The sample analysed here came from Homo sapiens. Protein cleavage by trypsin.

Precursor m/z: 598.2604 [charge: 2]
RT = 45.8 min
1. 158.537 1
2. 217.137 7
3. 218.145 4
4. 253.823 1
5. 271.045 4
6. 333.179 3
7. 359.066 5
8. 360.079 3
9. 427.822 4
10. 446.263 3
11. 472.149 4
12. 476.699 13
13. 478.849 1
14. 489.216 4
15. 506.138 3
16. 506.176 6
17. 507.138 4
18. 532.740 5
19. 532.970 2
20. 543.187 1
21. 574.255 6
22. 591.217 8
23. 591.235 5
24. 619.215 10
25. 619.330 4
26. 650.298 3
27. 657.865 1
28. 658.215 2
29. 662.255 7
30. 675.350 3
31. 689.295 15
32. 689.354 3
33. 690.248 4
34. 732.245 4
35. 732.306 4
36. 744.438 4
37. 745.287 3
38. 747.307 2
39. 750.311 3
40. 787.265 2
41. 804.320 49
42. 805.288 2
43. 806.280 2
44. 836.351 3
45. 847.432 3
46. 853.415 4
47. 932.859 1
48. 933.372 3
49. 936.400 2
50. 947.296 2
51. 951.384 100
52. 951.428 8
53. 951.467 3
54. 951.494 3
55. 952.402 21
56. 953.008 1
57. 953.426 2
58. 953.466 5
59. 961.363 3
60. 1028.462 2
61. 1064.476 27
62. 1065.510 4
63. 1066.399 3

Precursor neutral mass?
Mass (neutral) 1194.506 Da, computed as (m/z − 1.00728) × 2.

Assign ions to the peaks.
y3 (333.179), y4 (446.263), y5 (689.295), y6 (804.320), y7 (951.384), y8 (1064.476), y8++ (532.740), y7-H2O (933.372), b4-H2O (489.216), b5-H2O (732.245), a2 (217.137), int DY(ph) (359.066), int DY(ph)L (472.149), int FDY(ph) (506.138), int DY(ph)LA (543.187), int LFDY(ph) (619.215)

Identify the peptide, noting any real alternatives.
1. MLFDY(ph)LADK (firm, 99%)

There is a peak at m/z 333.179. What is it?
mz=333.179; ion=y3; description=the last 3 residues (ADK), charge 1+

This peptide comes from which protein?
Eukaryotic translation initiation factor 3 subunit E (EIF3E, P60228), residues 112 to 120.